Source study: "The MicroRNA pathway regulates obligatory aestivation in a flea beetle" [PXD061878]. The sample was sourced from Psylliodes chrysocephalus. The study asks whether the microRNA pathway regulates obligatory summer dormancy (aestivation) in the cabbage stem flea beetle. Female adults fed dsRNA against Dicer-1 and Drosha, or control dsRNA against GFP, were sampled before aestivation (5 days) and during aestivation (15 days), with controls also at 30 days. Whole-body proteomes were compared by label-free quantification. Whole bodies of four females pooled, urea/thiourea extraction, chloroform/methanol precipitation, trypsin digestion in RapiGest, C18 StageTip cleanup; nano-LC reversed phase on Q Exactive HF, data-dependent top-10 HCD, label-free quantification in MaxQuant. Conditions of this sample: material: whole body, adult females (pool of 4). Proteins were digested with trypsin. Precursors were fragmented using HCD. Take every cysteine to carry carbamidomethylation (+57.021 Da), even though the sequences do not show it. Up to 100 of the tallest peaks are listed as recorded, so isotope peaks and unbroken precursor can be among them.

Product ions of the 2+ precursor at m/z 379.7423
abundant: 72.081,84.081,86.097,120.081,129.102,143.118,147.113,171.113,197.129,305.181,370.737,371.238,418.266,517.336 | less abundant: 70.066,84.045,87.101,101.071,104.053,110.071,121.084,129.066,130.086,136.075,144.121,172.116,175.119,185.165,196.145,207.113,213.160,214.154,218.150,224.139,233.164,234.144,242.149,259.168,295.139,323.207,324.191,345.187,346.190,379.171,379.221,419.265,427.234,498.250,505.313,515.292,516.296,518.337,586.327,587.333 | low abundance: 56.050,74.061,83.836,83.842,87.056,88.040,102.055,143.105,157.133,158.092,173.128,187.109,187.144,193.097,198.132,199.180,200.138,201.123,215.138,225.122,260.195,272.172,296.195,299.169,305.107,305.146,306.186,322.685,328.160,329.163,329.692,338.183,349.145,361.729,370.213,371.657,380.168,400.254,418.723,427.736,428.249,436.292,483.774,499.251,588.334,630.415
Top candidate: QIVLSAK, 99%
Modifications: none | Molecular formula: C34H63N9O10 | Theoretical neutral mass: 757.4698 Da | Precursor error: +0.3 ppm | Explained intensity: 53% | Protein: Uncharacterized protein (PSYICH_LOCUS15705, A0A9P0D7K9) | Protein positions: 7-13 | Species: Psylliodes chrysocephalus | Observed mass: 757.470 Da | Order not fixed by the main ion series: none
Fragment assignments: 147.11 y1+, 218.15 y2+, 305.18 y3+, 418.27 y4+, 517.34 y5+, 259.17 y5++, 630.42 y6+, 242.15 b2+, 129.10 y1-H2O+, 130.09 y1-NH3+, 200.14 y2-H2O+, 201.12 y2-NH3+, 400.25 y4-H2O+, 224.14 b2-H2O+, 225.12 b2-NH3+, 323.21 b3-H2O+, 324.19 b3-NH3+, 436.29 b4-H2O+, 101.07 a1+, 214.15 a2+, 370.74 parent-H2O++, 185.17 int. IV-CO, 213.16 int. IV, 72.08 Imm-V, 84.05 Imm-Q-NH3, 84.08 Imm-K-NH3, 86.10 Imm-L/I, 87.10 Imm-L/I 13C, 306.19 y3+ 13C, 371.24 parent-H2O++ 13C, 419.27 y4+ 13C, 518.34 y5+ 13C